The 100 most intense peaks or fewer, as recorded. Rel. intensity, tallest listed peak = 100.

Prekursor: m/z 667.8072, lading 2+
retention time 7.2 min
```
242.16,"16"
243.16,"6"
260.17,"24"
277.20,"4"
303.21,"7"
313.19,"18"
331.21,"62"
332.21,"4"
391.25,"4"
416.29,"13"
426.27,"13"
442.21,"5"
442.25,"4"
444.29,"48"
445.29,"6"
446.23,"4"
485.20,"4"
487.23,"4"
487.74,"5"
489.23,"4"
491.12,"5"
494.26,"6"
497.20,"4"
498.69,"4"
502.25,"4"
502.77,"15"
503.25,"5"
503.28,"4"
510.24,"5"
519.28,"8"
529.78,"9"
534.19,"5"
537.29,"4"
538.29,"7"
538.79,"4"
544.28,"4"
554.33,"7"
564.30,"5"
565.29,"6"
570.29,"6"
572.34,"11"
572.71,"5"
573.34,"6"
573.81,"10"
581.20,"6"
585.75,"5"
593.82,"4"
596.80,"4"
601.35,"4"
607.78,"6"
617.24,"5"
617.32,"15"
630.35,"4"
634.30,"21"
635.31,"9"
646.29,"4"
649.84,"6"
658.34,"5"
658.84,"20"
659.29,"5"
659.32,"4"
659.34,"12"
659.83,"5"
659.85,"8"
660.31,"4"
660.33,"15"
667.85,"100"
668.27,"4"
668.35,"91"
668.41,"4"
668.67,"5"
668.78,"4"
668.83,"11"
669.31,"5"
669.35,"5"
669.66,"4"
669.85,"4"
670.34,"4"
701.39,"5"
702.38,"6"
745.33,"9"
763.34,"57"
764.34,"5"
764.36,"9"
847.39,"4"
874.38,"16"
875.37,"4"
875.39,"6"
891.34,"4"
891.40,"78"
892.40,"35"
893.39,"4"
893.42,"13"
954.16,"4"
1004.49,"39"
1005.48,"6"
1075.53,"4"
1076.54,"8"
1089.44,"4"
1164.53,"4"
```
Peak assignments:
519.28 → y4
634.30 → y5 +D
763.34 → y6 +E
891.40 → y7 +Q
1004.49 → y8 +I
502.77 → y8++
1075.53 → y9 +A
538.29 → y9++
573.81 → y10++ +A
260.17 → b3 +TSA
331.21 → b4 +A
444.29 → b5 +I
572.34 → b6 +Q
701.39 → b7 +E
502.25 → y4-NH3
745.33 → y6-H2O
874.38 → y7-NH3
242.16 → b3-H2O
313.19 → b4-H2O
426.27 → b5-H2O
554.33 → b6-H2O
303.21 → a4
416.29 → a5
617.32 → y5-NH3 or y11++
658.84 → precursor-H2O++
445.29 → b5 isotope
635.31 → y5 isotope
764.34 → y6 isotope
875.37 → y7-NH3 isotope
892.40 → y7 isotope
1005.48 → y8 isotope
Shortlist: {"TSAAIQEDENEK": 0.99}
Molecular formula: C53H87N15O25
From protein: Lipid droplet organization protein LDO45 (LDO45, P40218)
Residues the ladder does not order: T1-S2, E9-K12

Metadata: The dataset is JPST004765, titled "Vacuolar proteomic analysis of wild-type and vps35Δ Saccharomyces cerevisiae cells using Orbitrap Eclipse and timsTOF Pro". The sample was obtained from Saccharomyces cerevisiae. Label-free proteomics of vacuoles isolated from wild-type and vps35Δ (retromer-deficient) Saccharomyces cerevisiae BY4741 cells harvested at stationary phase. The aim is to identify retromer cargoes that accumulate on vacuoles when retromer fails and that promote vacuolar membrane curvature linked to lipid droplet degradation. The sample: strain: BY4741; material: isolated vacuoles; genotype: vps35 deletion; time: stationary phase. Proteolysis was carried out with trypsin. Expect fragment mass errors of up to 0.5 m/z.